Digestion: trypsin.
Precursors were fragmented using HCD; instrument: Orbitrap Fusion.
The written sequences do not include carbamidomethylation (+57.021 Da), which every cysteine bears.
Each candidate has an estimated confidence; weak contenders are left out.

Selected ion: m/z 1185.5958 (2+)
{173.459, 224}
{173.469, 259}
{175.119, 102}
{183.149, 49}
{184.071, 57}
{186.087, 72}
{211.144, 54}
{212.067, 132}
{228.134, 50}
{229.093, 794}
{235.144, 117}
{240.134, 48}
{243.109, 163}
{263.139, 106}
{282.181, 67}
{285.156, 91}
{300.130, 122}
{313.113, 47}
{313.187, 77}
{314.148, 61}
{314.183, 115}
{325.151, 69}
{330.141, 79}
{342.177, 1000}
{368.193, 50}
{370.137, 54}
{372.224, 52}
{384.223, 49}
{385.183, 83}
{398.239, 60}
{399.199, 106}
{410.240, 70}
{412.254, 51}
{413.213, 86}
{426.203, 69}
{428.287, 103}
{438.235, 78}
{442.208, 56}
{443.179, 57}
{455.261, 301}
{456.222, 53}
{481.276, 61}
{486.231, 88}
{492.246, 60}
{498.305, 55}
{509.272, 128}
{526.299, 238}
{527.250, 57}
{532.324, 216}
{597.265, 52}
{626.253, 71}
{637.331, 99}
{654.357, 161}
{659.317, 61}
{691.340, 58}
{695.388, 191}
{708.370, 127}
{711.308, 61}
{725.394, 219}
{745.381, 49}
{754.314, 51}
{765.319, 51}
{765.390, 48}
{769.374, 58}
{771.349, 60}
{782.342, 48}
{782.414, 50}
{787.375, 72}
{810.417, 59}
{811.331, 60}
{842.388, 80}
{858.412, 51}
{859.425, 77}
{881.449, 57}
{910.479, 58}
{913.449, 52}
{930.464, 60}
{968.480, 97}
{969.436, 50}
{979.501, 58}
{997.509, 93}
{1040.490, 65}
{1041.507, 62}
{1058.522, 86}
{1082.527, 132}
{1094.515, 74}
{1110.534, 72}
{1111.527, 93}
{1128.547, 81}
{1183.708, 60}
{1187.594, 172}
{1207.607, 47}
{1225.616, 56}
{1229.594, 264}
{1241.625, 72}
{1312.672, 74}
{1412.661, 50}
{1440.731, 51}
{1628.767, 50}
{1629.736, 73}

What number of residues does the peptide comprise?
23 amino acid residues.

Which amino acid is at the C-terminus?
Leucine or isoleucine [L/I].

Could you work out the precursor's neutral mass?
With 1.00728 as the proton mass, (m/z − 1.00728) × 2 = 2369.177 Da.

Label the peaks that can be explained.
y7 = 745.381; y8 = 859.425; y9 = 930.464; y10 = 1058.522; b2 = 229.093; b3 = 342.177; b4 = 455.261; b5 = 526.299; b6 = 654.357; b7 = 725.394; b8 = 782.414; b9 = 910.479; b10 = 997.509; b11 = 1128.547; b12 = 1241.625; b13 = 1312.672; b14 = 1440.731; y4-H2O = 398.239; y12-NH3 = 1225.616; y16-NH3 = 1628.767; b2-NH3 = 212.067; b3-NH3 = 325.151; b4-NH3 = 438.235; b5-NH3 = 509.272; b6-NH3 = 637.331; b7-NH3 = 708.370; b8-NH3 = 765.390; b10-H2O = 979.501; b11-H2O = 1110.534; b11-NH3 = 1111.527; a3 = 314.183; a5 = 498.305; internal GQ = 186.087; internal NI = 228.134; internal NQ = 243.109; internal QGV = 285.156; internal NQG = 300.130; internal LAQ = 313.187; internal QAN = 314.148; internal NQS = 330.141; internal LAQA = 384.223; internal QAGQ = 385.183; internal NQGV = 399.199; internal NILA = 412.254; internal QANQ = 442.208

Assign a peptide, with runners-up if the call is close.
1. NNILAQAGQSMLAQANQSNQGVL 99%

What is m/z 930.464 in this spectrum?
The peak at m/z 930.464 is the ion y9, which here means the last 9 residues (ANQSNQGVL), charge 1+.

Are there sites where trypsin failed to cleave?
None present.